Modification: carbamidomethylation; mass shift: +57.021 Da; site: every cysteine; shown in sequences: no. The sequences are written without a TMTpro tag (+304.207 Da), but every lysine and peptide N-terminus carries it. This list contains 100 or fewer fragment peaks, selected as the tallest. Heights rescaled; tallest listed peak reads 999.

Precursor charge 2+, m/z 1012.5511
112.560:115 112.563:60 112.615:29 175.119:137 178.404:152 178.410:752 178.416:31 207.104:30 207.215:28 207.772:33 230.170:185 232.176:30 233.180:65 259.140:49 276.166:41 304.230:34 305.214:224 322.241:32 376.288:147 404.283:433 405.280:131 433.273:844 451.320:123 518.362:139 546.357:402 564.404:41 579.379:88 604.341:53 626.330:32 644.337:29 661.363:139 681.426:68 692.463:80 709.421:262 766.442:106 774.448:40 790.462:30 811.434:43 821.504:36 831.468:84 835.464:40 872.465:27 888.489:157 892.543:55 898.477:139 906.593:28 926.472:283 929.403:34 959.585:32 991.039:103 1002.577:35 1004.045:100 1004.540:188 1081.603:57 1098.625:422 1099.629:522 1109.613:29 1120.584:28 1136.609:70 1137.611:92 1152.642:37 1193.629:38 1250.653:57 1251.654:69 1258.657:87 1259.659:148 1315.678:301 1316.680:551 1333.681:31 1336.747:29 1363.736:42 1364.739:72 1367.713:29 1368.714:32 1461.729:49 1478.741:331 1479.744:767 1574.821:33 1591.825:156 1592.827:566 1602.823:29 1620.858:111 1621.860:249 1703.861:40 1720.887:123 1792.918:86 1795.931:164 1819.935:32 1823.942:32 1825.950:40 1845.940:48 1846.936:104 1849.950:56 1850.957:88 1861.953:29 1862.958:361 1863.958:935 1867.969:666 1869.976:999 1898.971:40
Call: QIYGCPLGGIGGGTITR
How sure: 99%
Mods: only the fixed ones; Formula: C82[13C]7H147N23[15N]2O26S; Share of listed intensity explained: 38%; Bond coverage: 12 of 16; Protein match: Non-lysosomal glucosylceramidase (GBA2, Q9HCG7); Observed mass: 2023.088 Da; Stretches of unproven order: P6-L7, G12-I15
Fragment ions:
175.119,y1
276.166,y2
604.341,y6
661.363,y7
774.448,y8
831.468,y9
888.489,y10
1098.625,y12
1258.657,y13
1315.678,y14
1478.741,y15
1591.825,y16
433.273,b1
546.357,b2
709.421,b3
766.442,b4
926.472,b5
1136.609,b7
1193.629,b8
1250.653,b9
1363.736,b10
259.140,y2-NH3
644.337,y7-NH3
1081.603,y12-NH3
405.280,a1
518.362,a2
681.426,a3
898.477,a5
1004.045,parent-NH3²⁺
305.214,intact tag
1004.540,parent-NH3²⁺ M+1
1099.629,y12 M+1
1137.611,b7 M+1
1251.654,b9 M+1

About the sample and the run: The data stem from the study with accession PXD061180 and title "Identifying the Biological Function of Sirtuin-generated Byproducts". Sample origin: Homo sapiens. The sample: strain: HCT116; material: cell lysate; extract: soluble fraction after 48-58 °C heat gradient; multiplexed treatments: water control, O-acetyl-ADP-ribose, ADP-ribose, nicotinamide, NAD, AMP (1 mM each). The digesting enzyme was trypsin. Fragmentation was carried out by HCD, with Orbitrap Fusion Lumos as the instrument.